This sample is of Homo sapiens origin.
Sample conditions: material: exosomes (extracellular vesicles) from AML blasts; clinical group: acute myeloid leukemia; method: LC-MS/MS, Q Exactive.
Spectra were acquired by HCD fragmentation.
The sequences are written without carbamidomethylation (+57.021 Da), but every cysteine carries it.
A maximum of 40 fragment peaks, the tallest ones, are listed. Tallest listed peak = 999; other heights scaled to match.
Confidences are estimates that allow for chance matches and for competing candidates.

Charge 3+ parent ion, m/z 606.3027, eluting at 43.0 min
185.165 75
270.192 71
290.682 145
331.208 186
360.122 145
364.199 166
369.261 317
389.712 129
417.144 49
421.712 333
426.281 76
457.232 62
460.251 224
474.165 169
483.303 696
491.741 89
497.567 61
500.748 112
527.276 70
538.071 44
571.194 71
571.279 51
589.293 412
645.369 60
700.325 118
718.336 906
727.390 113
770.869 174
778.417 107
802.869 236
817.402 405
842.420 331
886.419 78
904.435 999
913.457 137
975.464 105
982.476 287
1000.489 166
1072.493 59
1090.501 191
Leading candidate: RLVGGPM(+15.99)DASVEEEGVR
Confidence: secure
Calculated mass: 1815.8785 Da
Precursor error: +4.3 ppm
Share of listed intensity explained: 87%
Cleavages seen: 13 of 16
Protein match: Cystatin-C (CST3, P01034)
Residues: 34-50
Organism: Homo sapiens
Measured neutral mass: 1815.886 Da
Order not shown by the fragments: R1-L2, G15-R17
Peaks accounted for: 331.208 = y3 | 460.251 = y4 | 589.293 = y5 | 718.336 = y6 | 817.402 = y7 | 904.435 = y8 | 975.464 = y9 | 1090.501 = y10 | 270.192 = b2 | 369.261 = b3 | 426.281 = b4 | 483.303 = b5 | 290.682 = b6^2 | 727.390 = b7 | 364.199 = b7^2 | 842.420 = b8 | 421.712 = b8^2 | 913.457 = b9 | 457.232 = b9^2 | 1000.489 = b10 | 500.748 = b10^2 | 571.279 = y5-H2O | 700.325 = y6-H2O | 886.419 = y8-H2O | 1072.493 = y10-H2O | 778.417 = b8-CH4SO | 982.476 = b10-H2O | 491.741 = b10-H2O^2 | 360.122 = internal-PM(+15.99)D | 417.144 = internal-GPM(+15.99)D